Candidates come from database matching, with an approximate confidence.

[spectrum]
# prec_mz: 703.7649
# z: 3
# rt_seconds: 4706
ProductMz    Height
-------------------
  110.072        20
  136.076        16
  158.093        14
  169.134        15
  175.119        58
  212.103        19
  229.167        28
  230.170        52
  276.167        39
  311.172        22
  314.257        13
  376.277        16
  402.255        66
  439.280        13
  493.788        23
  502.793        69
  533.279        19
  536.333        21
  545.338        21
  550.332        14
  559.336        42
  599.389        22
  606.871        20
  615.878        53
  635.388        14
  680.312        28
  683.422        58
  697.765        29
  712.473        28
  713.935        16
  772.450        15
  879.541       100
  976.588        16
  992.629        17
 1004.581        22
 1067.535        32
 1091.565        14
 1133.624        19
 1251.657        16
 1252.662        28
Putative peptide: unknown
Neutral mass: 2108.273 Da

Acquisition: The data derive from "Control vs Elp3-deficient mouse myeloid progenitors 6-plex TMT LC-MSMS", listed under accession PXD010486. The sample was taken from Mus musculus. FACS-sorted Lin- Sca1- Kit+ cells; RIPA lysis, methanol-chloroform precipitation, TCEP/iodoacetamide, trypsin; TMT 6-plex labelling, offline C18 reversed-phase fractionation into 10 pools; nanoLC C18, Q Exactive Plus, top-20 DDA HCD. Experimental condition: material: bone marrow myeloid progenitor cells (Lineage- Sca1- Kit+); genotypes mixed: control (Elp3 floxed) and Elp3-deficient (Elp3 floxed vav-iCre), 3 each. Peptides were generated by digestion with trypsin.